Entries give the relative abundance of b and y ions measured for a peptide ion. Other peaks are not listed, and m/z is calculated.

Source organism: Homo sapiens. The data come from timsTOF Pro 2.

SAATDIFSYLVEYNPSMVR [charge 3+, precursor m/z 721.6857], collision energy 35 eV
246.63	9% y4++
331.16	55% b4+
446.19	60% b5+
589.31	100% y5+
703.36	42% y6+
793.37	68% b8+
866.42	54% y7+
956.44	45% b9+
967.47	48% y16++
995.46	38% y8+
1069.52	84% b10+
1094.53	93% y9+

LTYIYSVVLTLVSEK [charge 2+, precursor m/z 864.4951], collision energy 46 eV
276.16	62% y2+
363.19	42% y3+
378.20	92% b3+
462.26	47% y4+
491.29	61% b4+
575.34	55% y5+
654.35	53% b5+
676.39	59% y6+
741.38	65% b6+
789.47	48% y7+
888.54	60% y8+
939.52	37% b8+
987.61	48% y9+
1074.64	100% y10+
1237.70	55% y11+
1350.79	41% y12+
1513.85	39% y13+

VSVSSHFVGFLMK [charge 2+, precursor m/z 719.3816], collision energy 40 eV
278.15	46% y2+
286.18	36% b3+
373.21	53% b4+
391.24	18% y3+
460.24	20% b5+
538.31	16% y4+
595.33	92% y5+
597.30	75% b6+
694.40	90% y6+
744.37	100% b7+
841.46	68% y7+
843.44	59% b8+
900.46	43% b9+
978.52	57% y8+
1047.53	80% b10+
1065.56	59% y9+
1152.59	60% y10+
1160.61	23% b11+
1251.66	20% y11+
1291.65	25% b12+
1338.69	18% y12+